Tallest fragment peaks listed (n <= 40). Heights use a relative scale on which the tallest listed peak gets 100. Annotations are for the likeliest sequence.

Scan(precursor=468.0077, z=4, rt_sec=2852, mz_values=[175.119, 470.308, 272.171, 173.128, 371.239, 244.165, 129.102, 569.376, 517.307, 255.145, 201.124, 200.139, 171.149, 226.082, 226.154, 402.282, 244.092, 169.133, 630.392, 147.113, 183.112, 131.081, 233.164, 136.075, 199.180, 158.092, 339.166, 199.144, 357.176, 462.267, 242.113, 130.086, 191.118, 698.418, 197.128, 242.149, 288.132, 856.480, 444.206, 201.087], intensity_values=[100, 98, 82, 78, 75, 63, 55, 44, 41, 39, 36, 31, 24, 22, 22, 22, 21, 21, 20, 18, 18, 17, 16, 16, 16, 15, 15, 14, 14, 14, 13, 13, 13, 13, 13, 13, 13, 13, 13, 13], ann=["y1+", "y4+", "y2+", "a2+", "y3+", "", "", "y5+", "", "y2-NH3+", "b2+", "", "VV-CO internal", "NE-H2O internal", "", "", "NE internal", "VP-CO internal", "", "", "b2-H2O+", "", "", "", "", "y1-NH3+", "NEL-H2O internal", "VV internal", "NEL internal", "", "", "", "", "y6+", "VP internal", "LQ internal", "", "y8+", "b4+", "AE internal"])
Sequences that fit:
* TVNELQNLTSAEVVVPR, probability 0.99
Mods: none
Formula: C80H137N23O28
Calculated monoisotopic mass: 1868.0003 Da
Mass error: +0.7 ppm
Cleavages seen: 9 of 16
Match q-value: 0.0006
Observed mass: 1868.002 Da
Stretches of unproven order: T1-V2, N3-E4, L5-T9, S10-A11

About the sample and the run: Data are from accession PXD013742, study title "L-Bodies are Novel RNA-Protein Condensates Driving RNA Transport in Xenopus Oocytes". Sample source (organism): Xenopus laevis. The sample: material: oocyte lysate, cross-linked, size-exclusion void-volume fractions; time: stage II oocyte. Proteolytic enzyme: trypsin. Instrument: Q Exactive.